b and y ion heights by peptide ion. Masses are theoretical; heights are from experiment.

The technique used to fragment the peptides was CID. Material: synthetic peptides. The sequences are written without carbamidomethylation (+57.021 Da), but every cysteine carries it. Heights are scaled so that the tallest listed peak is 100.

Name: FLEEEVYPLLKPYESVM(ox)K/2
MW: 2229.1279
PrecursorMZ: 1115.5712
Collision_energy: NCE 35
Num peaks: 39
390.202 3 b3
393.217 2 y3
480.249 6 y4
519.245 6 b4
555.797 2 y9^2
609.291 3 y5
612.339 3 y10^2
648.288 5 b5
660.865 3 y11^2
742.397 2 y12^2
747.356 14 b6
772.355 2 y6
791.931 2 y13^2
811.429 6 b13^2
856.452 5 y14^2
869.407 46 y7
910.419 19 b7
919.467 4 b15^2
920.974 7 y15^2
985.495 6 y16^2
997.502 28 y8
1007.472 6 b8
1042.037 5 y17^2
1042.518 10 b17^2
1120.556 4 b9
1223.670 4 y10
1233.640 18 b10
1320.723 100 y11
1361.735 5 b11
1458.788 1 b12
1483.786 45 y12
1582.855 10 y13
1621.851 2 b13
1711.898 4 y14
1750.894 13 b14
1837.926 2 b15
1840.940 1 y15
1936.994 6 b16
1969.983 1 y16

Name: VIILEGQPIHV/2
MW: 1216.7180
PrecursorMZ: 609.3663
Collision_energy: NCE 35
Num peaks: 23
213.160 14 b2
255.145 8 y2
297.174 1 y5^2
326.244 25 b3
368.229 1 y3
390.206 1 y7^2
439.328 15 b4
465.282 100 y4
503.290 53 y9^2
550.827 10 b10^2
559.832 3 y10^2
568.370 42 b5
593.341 7 y5
625.392 7 b6
650.362 75 y6
753.451 68 b7
779.405 58 y7
850.503 1 b8
892.489 46 y8
963.587 6 b9
1005.573 32 y9
1100.646 1 b10
1118.657 1 y10

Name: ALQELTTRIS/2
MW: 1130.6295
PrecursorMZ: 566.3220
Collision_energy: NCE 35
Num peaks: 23
185.128 1 b2
219.134 7 y2
289.169 1 y5^2
313.187 1 b3
345.711 1 y6^2
375.235 3 y3
410.232 1 y7^2
442.230 2 b4
457.259 100 b8^2
474.261 6 y8^2
476.283 4 y4
513.801 51 b9^2
530.803 1 y9^2
555.314 2 b5
577.330 8 y5
656.361 3 b6
690.414 3 y6
757.409 1 b7
819.457 3 y7
913.510 43 b8
947.516 1 y8
1026.594 2 b9
1060.600 1 y9

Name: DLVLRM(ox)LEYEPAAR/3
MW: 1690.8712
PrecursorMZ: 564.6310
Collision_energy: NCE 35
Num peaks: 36
159.100 1 y3^2
175.119 3 y1
207.627 7 y4^2
229.118 13 b2
246.156 3 y2
272.148 3 y5^2
299.190 1 b5^2
317.193 6 y3
328.187 14 b3
353.680 10 y6^2
372.707 2 b6^2
414.246 80 y4
418.201 3 y7^2
429.249 5 b7^2
441.271 3 b4
474.743 2 y8^2
493.771 52 b8^2
543.289 23 y5
548.261 6 y9^2
575.302 17 b9^2
597.372 1 b5
626.311 23 y10^2
639.824 100 b10^2
682.853 70 y11^2
688.350 3 b11^2
706.352 52 y6
723.869 3 b12^2
732.387 73 y12^2
744.407 3 b6
759.387 2 b13^2
835.394 9 y7
857.491 5 b7
948.479 1 y8
986.534 17 b8
1149.597 3 b9
1278.640 2 b10

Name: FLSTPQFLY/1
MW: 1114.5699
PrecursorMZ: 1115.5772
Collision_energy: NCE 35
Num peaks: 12
348.192 1 b3
442.234 1 y3
449.239 1 b4
546.292 1 b5
570.292 1 y4
667.345 100 y5
674.351 8 b6
768.393 15 y6
821.419 10 b7
855.425 6 y7
934.503 30 b8
968.509 1 y8

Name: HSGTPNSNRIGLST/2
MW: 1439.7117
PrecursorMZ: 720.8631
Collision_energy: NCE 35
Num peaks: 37
207.098 1 y2
225.098 18 b2
282.120 3 b3
320.182 1 y3
341.151 2 b7^2
377.203 2 y4
380.719 1 y7^2
383.167 20 b4
398.173 1 b8^2
424.235 3 y8^2
476.223 8 b9^2
480.220 2 b5
481.257 2 y9^2
490.287 4 y5
529.783 22 y10^2
532.765 10 b10^2
561.276 8 b11^2
580.307 5 y11^2
594.263 7 b6
608.818 17 y12^2
617.818 29 b12^2
646.388 11 y6
652.334 34 y13^2
661.334 40 b13^2
760.431 5 y7
795.338 3 b8
847.463 8 y8
951.439 5 b9
961.506 5 y9
1058.559 100 y10
1064.523 2 b10
1121.545 1 b11
1159.607 10 y11
1216.628 61 y12
1234.629 2 b12
1303.660 24 y13
1321.661 1 b13

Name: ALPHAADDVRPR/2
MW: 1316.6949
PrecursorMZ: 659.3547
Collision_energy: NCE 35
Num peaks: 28
272.172 7 y2
281.161 1 b6^2
282.181 1 b3
379.201 1 y6^2
396.188 1 b8^2
419.240 3 b4
428.273 2 y3
445.722 1 b9^2
450.238 2 y8^2
490.277 7 b5
518.768 3 y9^2
523.773 2 b10^2
527.341 62 y4
561.314 4 b6
567.294 100 y10^2
572.299 1 b11^2
642.368 35 y5
676.341 12 b7
757.395 4 y6
791.368 42 b8
828.432 7 y7
890.437 2 b9
899.469 7 y8
1036.528 2 y9
1046.538 7 b10
1133.581 1 y10
1143.591 2 b11
1246.665 1 y11

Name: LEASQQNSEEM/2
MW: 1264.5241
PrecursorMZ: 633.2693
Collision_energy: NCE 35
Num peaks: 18
243.134 17 b2
279.101 23 y2
314.171 25 b3
401.203 13 b4
408.144 12 y3
495.176 43 y4
529.262 50 b5
609.218 57 y5
657.320 44 b6
737.277 53 y6
771.363 59 b7
858.395 21 b8
865.336 18 y7
952.368 40 y8
987.438 76 b9
1023.405 3 y9
1116.480 100 b10
1152.447 1 y10